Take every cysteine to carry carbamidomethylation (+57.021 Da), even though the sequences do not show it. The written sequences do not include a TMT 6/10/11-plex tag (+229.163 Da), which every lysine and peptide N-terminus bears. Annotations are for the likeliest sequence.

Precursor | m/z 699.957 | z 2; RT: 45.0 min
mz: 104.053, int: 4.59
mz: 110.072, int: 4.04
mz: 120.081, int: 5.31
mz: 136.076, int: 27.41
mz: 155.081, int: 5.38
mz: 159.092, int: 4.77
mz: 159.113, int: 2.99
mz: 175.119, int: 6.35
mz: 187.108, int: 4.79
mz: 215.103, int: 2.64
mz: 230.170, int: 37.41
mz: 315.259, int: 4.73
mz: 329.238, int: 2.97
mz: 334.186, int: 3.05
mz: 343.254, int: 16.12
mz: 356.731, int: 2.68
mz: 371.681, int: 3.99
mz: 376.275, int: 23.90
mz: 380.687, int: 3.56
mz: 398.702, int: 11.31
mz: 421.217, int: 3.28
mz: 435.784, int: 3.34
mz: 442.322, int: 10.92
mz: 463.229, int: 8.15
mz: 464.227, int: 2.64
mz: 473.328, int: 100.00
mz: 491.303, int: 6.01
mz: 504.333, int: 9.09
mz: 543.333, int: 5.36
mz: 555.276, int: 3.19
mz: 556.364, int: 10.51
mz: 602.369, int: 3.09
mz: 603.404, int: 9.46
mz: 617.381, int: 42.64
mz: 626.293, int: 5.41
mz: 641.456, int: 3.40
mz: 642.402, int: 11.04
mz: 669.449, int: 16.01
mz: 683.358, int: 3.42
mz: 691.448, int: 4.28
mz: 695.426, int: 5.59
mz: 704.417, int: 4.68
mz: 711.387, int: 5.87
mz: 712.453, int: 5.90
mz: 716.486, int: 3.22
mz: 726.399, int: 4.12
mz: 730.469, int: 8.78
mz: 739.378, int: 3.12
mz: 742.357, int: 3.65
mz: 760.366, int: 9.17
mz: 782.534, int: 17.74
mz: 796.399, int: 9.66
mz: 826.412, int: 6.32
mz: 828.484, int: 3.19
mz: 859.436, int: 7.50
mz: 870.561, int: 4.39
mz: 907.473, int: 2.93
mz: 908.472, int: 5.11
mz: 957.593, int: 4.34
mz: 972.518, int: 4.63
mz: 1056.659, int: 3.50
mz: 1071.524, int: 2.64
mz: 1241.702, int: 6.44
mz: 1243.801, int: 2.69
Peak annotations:
| m/z | ion |
|---|---|
| 376.28 | y1+ +K |
| 617.38 | y4+ +PGS |
| 730.47 | y5+ +I |
| 957.59 | y7+ +NI |
| 1056.66 | y8+ +V |
| 343.25 | b1+ +L |
| 442.32 | b2+ +V |
| 556.36 | b3+ +N |
| 669.45 | b4+ +I |
| 782.53 | b5+ +I |
| 712.45 | y5-H2O+ |
| 356.73 | y5-H2O++ |
| 315.26 | a1+ |
| 641.46 | a4+ |
| 691.45 | p-NH3++ |
| 230.17 | cleaved tag |
Best match: LVNIIPGSK, 0.99
Modifications: only the fixed ones
Chemical formula: C59[13C]8H117N13[15N]2O16
Monoisotopic mass: 1397.9012 Da
Share of listed intensity explained: 37%
Bonds covered: 6 of 8
Order not fixed by the main ion series: P6-S8
Probable co-eluting peptide: EAIVWATNNPGIVQK (3+, m/z 700.07): y2+ 504.33, b3+ 543.33, y3+ 603.40, b4+ 642.40, y4+ 716.49, b5+ 828.48, y6+ 870.56

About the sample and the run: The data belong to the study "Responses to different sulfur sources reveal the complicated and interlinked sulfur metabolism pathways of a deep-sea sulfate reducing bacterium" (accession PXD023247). Species sampled: Oceanidesulfovibrio marinus. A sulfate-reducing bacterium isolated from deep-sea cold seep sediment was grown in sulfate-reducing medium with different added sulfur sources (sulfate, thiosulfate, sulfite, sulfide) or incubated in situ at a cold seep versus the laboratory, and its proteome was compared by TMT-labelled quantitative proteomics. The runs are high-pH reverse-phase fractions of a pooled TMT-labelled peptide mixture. Conditions of this sample: run type: fraction series; strain: CS1; material: cells. Protein cleavage by trypsin. The peptide ions were fragmented by HCD; the mass spectrometer was Q Exactive Plus.